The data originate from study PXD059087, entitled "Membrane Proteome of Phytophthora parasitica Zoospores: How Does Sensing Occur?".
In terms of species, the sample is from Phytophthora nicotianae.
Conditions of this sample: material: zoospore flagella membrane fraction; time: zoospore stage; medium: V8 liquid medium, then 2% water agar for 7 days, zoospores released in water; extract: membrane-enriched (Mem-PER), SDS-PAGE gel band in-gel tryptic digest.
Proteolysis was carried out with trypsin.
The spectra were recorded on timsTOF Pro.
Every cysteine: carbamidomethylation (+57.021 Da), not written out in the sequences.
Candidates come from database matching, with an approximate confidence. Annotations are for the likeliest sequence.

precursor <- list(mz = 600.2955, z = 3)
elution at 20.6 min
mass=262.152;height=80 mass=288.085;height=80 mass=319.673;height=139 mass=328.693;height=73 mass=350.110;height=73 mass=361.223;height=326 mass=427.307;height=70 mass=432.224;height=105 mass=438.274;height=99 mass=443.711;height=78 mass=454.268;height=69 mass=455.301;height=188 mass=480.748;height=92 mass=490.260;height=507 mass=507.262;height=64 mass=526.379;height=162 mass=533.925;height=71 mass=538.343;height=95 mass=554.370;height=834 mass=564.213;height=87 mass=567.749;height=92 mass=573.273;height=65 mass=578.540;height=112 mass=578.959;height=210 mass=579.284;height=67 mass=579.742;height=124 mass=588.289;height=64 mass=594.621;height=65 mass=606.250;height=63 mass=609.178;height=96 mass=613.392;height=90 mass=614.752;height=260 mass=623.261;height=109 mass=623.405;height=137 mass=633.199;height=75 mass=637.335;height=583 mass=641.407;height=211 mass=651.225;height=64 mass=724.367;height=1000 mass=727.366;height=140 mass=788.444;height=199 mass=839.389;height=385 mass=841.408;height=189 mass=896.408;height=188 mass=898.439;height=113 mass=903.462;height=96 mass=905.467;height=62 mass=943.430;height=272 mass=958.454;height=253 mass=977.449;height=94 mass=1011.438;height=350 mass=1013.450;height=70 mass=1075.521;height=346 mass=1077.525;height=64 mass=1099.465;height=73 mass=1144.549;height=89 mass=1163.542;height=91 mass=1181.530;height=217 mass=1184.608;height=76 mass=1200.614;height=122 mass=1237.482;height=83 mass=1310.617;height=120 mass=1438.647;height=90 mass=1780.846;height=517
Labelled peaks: y2 262.152, internal-DGD 288.085, y3 361.223, a4 427.307, b4-NH3 438.274, b4 455.301, b9²⁺ 480.748, y4 490.260, b5 554.370, b11-NH3²⁺ 573.273, y10²⁺ 579.742, prec-NH3³⁺ 594.621, y11-NH3²⁺ 614.752, y11²⁺ 623.261, y5 637.335, b6 641.407, y6 724.367, b7 788.444, y7 839.389, y8 896.408, b8 903.462, y9 1011.438, b10 1075.521, b11-H2O 1144.549, b13 1438.647
Likeliest peptide: KVNLVSM(ox)DGDSFEVSR (confidence 99%)
Precursor error: +4.4 ppm; Bonds covered: 11 of 15; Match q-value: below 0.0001; Neutral mass: 1797.865 Da; Order not shown by the fragments: K1-L4, S15-R16